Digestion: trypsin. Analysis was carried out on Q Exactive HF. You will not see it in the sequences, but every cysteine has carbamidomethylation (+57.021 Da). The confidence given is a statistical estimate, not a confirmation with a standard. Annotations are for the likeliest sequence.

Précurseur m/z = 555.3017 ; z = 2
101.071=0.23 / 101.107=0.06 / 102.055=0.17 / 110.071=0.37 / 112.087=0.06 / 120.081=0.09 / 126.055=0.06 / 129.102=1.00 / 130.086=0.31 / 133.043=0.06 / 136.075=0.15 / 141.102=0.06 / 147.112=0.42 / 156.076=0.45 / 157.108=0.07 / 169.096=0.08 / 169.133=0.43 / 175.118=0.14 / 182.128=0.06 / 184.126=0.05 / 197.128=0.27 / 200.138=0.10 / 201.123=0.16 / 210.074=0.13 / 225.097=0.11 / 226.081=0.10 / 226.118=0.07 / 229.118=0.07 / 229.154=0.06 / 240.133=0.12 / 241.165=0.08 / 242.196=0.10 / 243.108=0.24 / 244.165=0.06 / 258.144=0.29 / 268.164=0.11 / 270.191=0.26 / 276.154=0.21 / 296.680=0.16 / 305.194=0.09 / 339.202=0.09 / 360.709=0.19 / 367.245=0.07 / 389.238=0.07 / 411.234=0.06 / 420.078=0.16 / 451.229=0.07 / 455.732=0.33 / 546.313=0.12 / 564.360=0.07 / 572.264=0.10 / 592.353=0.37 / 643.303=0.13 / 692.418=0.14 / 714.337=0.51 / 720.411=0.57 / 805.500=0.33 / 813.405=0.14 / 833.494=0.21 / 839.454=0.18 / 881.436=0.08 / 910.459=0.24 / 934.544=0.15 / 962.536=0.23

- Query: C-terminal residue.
  The residue is histidine (H).

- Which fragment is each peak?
  156.076 [y1]; 243.108 [y2]; 572.264 [y5]; 643.303 [y6]; 714.337 [y7]; 813.405 [y8]; 910.459 [y9]; 455.732 [y9 2+]; 200.138 [b2]; 225.097 [y2-H2O]; 182.128 [b2-H2O]; 101.107 [a1]; 268.164 [int. APV]; 339.202 [int. APVA]; 110.071 [imm(H)]

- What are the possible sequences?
  KAPVAATDISH, probability 0.99

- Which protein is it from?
  Histone-binding protein N1/N2-like isoform X1 (LOC116293519, A0A6P8HW04, Actinia tenebrosa), residues 486 to 496.

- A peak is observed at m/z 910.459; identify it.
  The identity of the m/z 910.459 peak is y9: the last 9 residues (PVAATDISH), charge 1+.

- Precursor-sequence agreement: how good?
  We calculate m/z 555.3011, so the error is +1.1 ppm.